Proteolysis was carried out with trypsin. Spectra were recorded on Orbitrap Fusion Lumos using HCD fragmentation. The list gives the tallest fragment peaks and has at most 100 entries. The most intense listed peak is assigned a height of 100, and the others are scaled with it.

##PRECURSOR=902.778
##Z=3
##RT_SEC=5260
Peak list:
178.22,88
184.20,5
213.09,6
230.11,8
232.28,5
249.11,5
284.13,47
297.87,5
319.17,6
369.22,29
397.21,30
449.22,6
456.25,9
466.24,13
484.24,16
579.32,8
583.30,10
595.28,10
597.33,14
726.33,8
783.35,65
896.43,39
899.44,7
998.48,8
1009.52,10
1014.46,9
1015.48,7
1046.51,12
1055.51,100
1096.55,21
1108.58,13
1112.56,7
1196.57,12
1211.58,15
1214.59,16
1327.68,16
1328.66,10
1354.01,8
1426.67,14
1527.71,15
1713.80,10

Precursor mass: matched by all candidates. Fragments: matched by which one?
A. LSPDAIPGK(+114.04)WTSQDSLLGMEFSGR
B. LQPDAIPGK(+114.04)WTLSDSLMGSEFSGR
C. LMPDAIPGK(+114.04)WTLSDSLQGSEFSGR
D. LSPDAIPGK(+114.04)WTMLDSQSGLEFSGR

Pick A, LSPDAIPGK(+114.04)WTSQDSLLGMEFSGR.

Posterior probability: 99%
Marked peaks: int. PD 213.09 | int. PDA 284.13 | y3 319.17 | y4-NH3 449.22 | a5 456.25 | y4 466.24 | b5 484.24 | b6-H2O 579.32 | int. PGK(+114.04)W 583.30 | y5 595.28 | b6 597.33 | y6 726.33 | y7 783.35 | y8 896.43 | y17-NH3 2+ 998.48 | y9 1009.52 | y18-H2O 2+ 1046.51 | y18 2+ 1055.51 | y10 1096.55 | y21-NH3 2+ 1196.57 | y11 1211.58 | y13 1426.67 | y14 1527.71 | y15 1713.80